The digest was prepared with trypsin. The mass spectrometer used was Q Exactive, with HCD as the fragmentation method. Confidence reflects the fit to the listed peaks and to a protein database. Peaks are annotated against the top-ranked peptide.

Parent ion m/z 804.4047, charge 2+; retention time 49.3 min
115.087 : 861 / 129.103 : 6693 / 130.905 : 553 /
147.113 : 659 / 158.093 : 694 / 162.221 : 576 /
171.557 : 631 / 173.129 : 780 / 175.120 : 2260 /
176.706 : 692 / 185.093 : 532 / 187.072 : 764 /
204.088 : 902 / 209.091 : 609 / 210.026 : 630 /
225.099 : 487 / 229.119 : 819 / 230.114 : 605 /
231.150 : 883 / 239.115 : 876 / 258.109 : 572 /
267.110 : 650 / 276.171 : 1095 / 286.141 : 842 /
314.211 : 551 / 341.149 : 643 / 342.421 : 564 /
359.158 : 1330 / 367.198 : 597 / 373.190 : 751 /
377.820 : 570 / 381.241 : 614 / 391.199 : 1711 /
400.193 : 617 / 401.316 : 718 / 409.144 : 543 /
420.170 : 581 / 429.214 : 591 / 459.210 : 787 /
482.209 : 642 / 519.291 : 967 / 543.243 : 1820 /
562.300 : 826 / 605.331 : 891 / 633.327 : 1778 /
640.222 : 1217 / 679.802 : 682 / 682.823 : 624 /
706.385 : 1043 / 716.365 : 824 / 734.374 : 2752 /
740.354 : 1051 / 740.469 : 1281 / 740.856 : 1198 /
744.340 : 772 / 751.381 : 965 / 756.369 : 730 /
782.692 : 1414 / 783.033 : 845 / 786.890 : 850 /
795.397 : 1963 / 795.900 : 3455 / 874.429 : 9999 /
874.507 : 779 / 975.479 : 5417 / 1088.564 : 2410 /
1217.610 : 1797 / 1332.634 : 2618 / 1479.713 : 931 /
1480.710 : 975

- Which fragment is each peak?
  158.093: y1-NH3, 175.120: y1, 276.171: b2, 373.190: b3-H2O, 391.199: b3, 459.210: internal-DELT, 519.291: y4, 605.331: a5, 633.327: b5, 706.385: a6, 716.365: b6-H2O, 734.374: b6, 740.354: y12^2, 740.856: y12^2 isotope, 795.397: precursor-H2O^2, 795.900: precursor-H2O^2 isotope, 874.429: y7, 975.479: y8, 1088.564: y9, 1217.610: y10, 1332.634: y11, 1479.713: y12, 1480.710: y12 isotope

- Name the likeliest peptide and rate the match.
  KFDELTPEESKER (99%)